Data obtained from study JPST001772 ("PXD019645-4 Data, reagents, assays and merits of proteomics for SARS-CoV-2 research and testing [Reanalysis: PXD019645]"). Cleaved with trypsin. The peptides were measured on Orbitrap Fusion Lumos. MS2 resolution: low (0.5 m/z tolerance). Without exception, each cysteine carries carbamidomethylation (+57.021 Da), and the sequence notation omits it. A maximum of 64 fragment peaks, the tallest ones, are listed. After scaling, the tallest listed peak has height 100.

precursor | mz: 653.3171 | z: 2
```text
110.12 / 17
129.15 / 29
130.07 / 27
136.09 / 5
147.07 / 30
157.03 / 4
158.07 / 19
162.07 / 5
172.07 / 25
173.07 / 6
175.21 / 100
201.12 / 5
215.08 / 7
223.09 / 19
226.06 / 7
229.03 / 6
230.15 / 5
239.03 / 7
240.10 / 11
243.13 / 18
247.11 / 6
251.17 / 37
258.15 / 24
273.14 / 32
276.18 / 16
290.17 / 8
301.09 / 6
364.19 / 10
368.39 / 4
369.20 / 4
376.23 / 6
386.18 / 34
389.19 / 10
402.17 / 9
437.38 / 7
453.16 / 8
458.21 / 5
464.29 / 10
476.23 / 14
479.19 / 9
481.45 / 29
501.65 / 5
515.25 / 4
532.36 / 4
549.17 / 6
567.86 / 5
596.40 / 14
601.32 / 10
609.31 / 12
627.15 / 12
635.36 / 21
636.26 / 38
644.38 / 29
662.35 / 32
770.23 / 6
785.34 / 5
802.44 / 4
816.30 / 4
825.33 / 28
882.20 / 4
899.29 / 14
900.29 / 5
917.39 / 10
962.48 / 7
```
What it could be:
1. NGATHYWSLEK (99%)
PTMs: none
Monoisotopic mass: 1304.6149 Da
Error: +3.6 ppm
Matched intensity: 35%
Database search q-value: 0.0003
Observed mass: 1304.620 Da
Peak labels:
```text
110.12 / 17 H immonium
129.15 / 29 y1-H2O
130.07 / 27 ?
136.09 / 5 Y immonium
147.07 / 30 y1
157.03 / 4 ?
158.07 / 19 ?
162.07 / 5 ?
172.07 / 25 b2
173.07 / 6 ?
175.21 / 100 ?
201.12 / 5 ?
215.08 / 7 a3
223.09 / 19 ?
226.06 / 7 b3-NH3
229.03 / 6 ?
230.15 / 5 ?
239.03 / 7 ?
240.10 / 11 ?
243.13 / 18 b3
247.11 / 6 ?
251.17 / 37 ?
258.15 / 24 y2-H2O
273.14 / 32 ?
276.18 / 16 y2
290.17 / 8 ?
301.09 / 6 ?
364.19 / 10 ?
368.39 / 4 ?
369.20 / 4 ?
376.23 / 6 ?
386.18 / 34 ?
389.19 / 10 y3
402.17 / 9 ?
437.38 / 7 ?
453.16 / 8 ?
458.21 / 5 y4-H2O
464.29 / 10 ?
476.23 / 14 y4
479.19 / 9 ?
481.45 / 29 ?
501.65 / 5 ?
515.25 / 4 ?
532.36 / 4 y8++
549.17 / 6 ?
567.86 / 5 y9++
596.40 / 14 y10++
601.32 / 10 ?
609.31 / 12 ?
627.15 / 12 ?
635.36 / 21 ?
636.26 / 38 ?
644.38 / 29 ?
662.35 / 32 y5
770.23 / 6 ?
785.34 / 5 ?
802.44 / 4 a7
816.30 / 4 ?
825.33 / 28 y6
882.20 / 4 ?
899.29 / 14 b8-H2O
900.29 / 5 ?
917.39 / 10 b8
962.48 / 7 y7
```